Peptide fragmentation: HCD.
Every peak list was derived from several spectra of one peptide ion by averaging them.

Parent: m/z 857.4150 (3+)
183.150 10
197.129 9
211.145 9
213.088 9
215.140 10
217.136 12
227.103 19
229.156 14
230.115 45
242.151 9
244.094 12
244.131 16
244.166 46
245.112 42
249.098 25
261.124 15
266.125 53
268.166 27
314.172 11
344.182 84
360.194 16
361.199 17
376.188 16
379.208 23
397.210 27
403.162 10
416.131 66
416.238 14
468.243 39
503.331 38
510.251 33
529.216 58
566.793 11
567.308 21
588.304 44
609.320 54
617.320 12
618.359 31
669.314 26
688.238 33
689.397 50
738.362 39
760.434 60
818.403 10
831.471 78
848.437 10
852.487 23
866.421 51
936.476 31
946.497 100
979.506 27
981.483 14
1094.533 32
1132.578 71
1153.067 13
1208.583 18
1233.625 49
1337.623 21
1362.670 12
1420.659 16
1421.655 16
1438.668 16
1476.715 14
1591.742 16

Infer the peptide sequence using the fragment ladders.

The precursor ion at m/z 857.4150 carries charge 3+, so its neutral mass is 2569.223 Da.

We read the y series from the C-terminus, starting from water plus a proton (19.018):
y? 503.331: +484.313 = a stretch of undetermined residues
y? 618.359: +115.028 = D
y? 689.397: +71.038 = A
y? 760.434: +71.037 = A
y? 831.471: +71.037 = A
y? 946.497: +115.026 = D
y? 1132.578: +186.081 = W
y? 1233.625: +101.047 = T
y? 1362.670: +129.045 = E
y? 1476.715: +114.045 = N
y? 1591.742: +115.027 = D
Gap from the last y ion to MH+: 978.49 = a stretch of undetermined residues

b series, reading in from the N-terminus, initial value a proton (1.007):
b2 266.125: +265.118 = possibly H + Q
b3 379.208: +113.083 = L/I
b4 510.251: +131.043 = M
b5 609.320: +99.069 = V
b6 738.362: +129.042 = E
b7 866.421: +128.059 = Q
b8 979.506: +113.085 = L/I
b9 1094.533: +115.027 = D
b10 1208.583: +114.050 = N
b11 1337.623: +129.040 = E
b12 1438.668: +101.045 = T

From these steps alone: <265.118>LMVEQLDNETWDAAAD<484.313>. L = Leu or Ile.

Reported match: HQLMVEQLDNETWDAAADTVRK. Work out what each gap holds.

- HQ: calculated 265.117, observed 265.118
- TVRK: calculated 484.312, observed 484.313
Whole peptide: calculated 2569.223 Da, measured 2569.223.

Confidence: 99%
Ions assigned: int QL = 242.151, int NE = 244.094, b2-17 = 249.098, b2 = 266.125, b3-18 = 361.199, b3 = 379.208, int TWD = 403.162, y8^2 = 416.238, y4 = 503.331, b4 = 510.251, y10^2 = 566.793, b5 = 609.320, y11^2 = 617.320, y5 = 618.359, b11^2 = 669.314, y6 = 689.397, b6 = 738.362, y7 = 760.434, y8 = 831.471, b7 = 866.421, y9 = 946.497, b8 = 979.506, b9 = 1094.533, y10 = 1132.578, y20^2 = 1153.067, b10 = 1208.583, y11 = 1233.625, b11 = 1337.623, y12 = 1362.670, b12-18 = 1420.659, b12-18 isotope = 1421.655, b12 = 1438.668, y13 = 1476.715, y14 = 1591.742